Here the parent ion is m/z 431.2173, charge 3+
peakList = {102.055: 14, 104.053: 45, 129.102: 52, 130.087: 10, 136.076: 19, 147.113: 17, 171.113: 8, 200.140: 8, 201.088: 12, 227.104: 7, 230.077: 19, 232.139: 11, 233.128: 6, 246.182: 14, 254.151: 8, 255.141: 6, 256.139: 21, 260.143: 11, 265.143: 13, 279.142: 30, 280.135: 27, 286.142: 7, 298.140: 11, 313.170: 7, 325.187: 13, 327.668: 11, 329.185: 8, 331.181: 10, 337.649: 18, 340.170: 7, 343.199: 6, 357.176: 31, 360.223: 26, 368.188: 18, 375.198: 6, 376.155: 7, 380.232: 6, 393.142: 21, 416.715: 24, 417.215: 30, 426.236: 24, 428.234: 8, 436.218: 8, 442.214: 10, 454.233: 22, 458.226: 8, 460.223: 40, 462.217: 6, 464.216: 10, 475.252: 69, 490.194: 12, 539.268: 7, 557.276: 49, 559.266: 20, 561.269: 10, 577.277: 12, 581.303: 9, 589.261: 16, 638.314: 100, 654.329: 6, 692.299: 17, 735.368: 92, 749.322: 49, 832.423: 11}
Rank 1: MKAEPPYDNVK, firm
Modifications: none
Theoretical neutral mass: 1290.6278 Da
Mass error: +1.7 ppm
Measured neutral mass: 1290.630 Da
Specificity: one end was not made by the enzyme
Order taken from the database: M1-K2
Fragment ions: 102.055 = imm E, 104.053 = imm M, 129.102 = y1-H2O, 130.087 = y1-NH3, 136.076 = imm Y, 147.113 = y1, 200.140 = int(KA), 201.088 = int(AE), 227.104 = int(EP), 230.077 = int(DN), 246.182 = y2, 260.143 = b2, 279.142 = b5^2+, 298.140 = int(AEP), 313.170 = b3-H2O, 327.668 = b6^2+, 329.185 = int(KAE), 331.181 = b3, 343.199 = y3-NH3, 360.223 = y3, 368.188 = y6^2+, 393.142 = int(YDN), 416.715 = y7^2+, 426.236 = int(KAEP), 442.214 = b4-H2O, 458.226 = y4-NH3, 460.223 = b4, 475.252 = y4, 490.194 = int(PYDN), 539.268 = b5-H2O, 557.276 = b5, 589.261 = int(PYDNV), 638.314 = y5, 654.329 = b6, 735.368 = y6, 832.423 = y7

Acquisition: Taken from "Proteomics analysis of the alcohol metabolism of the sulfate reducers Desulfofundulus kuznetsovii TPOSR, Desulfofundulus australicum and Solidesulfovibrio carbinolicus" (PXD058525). Conditions of this sample: organism: Desulfofundulus kuznetsovii; strain: TPOSR; material: cells; genotype: wild type; treatment: electron donor: butanol; dose: 5 mM; medium: sulfate basal medium with cobalt and vitamin B12; time: mid-exponential phase; setting: 55 °C. Proteolysis: trypsin. Peptides were fragmented with HCD and the spectra were recorded on Orbitrap Exploris 480.